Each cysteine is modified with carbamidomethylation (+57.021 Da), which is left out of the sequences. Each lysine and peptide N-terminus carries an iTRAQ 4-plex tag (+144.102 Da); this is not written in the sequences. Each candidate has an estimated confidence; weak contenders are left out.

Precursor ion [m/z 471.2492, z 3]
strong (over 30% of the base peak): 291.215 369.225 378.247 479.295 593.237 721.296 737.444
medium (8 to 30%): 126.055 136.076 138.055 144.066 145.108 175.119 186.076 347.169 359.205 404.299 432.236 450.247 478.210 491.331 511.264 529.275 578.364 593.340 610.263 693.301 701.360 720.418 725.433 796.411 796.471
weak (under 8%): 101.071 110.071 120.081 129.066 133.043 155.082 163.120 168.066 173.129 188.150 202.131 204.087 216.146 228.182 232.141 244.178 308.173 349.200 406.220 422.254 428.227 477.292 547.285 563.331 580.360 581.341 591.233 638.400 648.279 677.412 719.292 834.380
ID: SDMDQIVTSK
Confidence: almost certain
Modified residues: only the fixed ones; Elemental formula: C53[13C]6H102N14[15N]2O21S; Calculated mass: 1410.7268 Da; Precursor error: -0.7 ppm; Explained intensity: 40%; Species: Mus musculus; Precursor neutral mass: 1410.726 Da
Ions assigned: y1 291.22; y2 378.25; y3 479.30; y4 578.36; b1 232.14; b2 347.17; b3 478.21; b4 593.24; b5 721.30; b6 834.38; a5 693.30; imm. Q 101.07; intact tag 145.11

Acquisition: The specimen is from Mus musculus. Conditions of this sample: material: sperm; itraq mix: Cmtm4 knockout and wild type. Enzymatic digestion was performed using trypsin. Instrument: Q Exactive.